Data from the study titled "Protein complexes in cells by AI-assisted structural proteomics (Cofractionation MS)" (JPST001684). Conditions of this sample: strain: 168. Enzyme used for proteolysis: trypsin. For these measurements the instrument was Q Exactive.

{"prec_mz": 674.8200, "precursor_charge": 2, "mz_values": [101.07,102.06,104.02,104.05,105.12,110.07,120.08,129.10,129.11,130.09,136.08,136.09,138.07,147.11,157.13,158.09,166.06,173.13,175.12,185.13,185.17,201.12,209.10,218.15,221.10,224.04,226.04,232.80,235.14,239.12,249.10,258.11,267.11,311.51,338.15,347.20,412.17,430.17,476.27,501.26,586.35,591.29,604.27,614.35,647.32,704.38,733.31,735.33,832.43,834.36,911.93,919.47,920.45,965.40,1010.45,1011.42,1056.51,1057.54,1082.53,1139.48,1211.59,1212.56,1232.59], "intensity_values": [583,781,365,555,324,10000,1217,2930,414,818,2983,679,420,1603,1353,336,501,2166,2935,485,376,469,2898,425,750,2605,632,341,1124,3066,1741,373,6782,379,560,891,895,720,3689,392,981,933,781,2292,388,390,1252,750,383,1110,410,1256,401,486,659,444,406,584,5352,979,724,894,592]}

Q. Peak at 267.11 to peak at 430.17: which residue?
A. The separation is 163.06, consistent with tyrosine (Y) at residue mass 163.06.

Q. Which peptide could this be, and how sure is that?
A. HEYSGALN[Deamidated]GMLR (0.99)

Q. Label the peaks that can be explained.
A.
ion	m/z
immonium E	102.06
immonium M	104.05
immonium H	110.07
immonium Y	136.08
internal AL-CO	157.13
y1-NH3	158.09
y1	175.12
internal AL	185.13
a2	239.12
b2-H2O	249.10
b2	267.11
b3-H2O	412.17
b3	430.17
y4	476.27
y5	591.29
y6	704.38
y8	832.43
y9	919.47
y10	1082.53
y11	1211.59

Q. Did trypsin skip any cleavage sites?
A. The peptide contains none.

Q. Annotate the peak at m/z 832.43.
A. Assignment for m/z 832.43: y8, i.e. the last 8 residues (GALNGMLR), charge 1+.